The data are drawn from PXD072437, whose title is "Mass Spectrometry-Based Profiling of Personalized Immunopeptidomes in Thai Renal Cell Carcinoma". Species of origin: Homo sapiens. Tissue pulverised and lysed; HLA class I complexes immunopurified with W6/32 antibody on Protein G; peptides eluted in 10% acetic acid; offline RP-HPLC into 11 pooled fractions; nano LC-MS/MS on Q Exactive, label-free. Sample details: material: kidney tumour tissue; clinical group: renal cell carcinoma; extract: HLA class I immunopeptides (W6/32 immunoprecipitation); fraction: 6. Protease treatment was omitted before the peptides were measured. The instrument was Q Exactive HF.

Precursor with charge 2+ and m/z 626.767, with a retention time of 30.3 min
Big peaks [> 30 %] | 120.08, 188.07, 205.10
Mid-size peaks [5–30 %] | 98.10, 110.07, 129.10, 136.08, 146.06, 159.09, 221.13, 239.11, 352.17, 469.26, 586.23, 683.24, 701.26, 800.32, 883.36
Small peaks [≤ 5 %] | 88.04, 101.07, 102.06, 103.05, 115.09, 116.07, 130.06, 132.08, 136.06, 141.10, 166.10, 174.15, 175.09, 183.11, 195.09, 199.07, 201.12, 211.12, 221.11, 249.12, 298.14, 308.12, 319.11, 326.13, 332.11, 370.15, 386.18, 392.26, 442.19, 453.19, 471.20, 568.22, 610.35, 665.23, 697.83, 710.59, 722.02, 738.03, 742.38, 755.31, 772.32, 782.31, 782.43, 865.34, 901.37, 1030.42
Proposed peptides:
1. HTMTDDVTFW | firm, 99%
PTMs: none
Intensity explained: 62%
Backbone bonds with an ion: 8 of 9
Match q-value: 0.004
Protein match: Clathrin heavy chain 1 (CLTC, Q00610)
Location: 102-111
Organism: Homo sapiens
Measured neutral mass: 1251.519 Da
Order taken from the database: H1-T2
Annotated peaks: 205.10 (y1), 352.17 (y2), 239.11 (b2), 370.15 (b3), 471.20 (b4), 586.23 (b5), 701.26 (b6), 800.32 (b7), 901.37 (b8), 453.19 (b4-H2O), 568.22 (b5-H2O), 683.24 (b6-H2O), 782.31 (b7-H2O), 883.36 (b8-H2O), 442.19 (b8-H2O++), 1030.42 (b9-H2O), 211.12 (a2), 183.11 (internal-VT-H2O), 201.12 (internal-VT), 221.13 (internal-TF-CO), 249.12 (internal-TF), 332.11 (internal-TDD), 88.04 (imm. D), 110.07 (imm. H), 120.08 (imm. F), 159.09 (imm. W)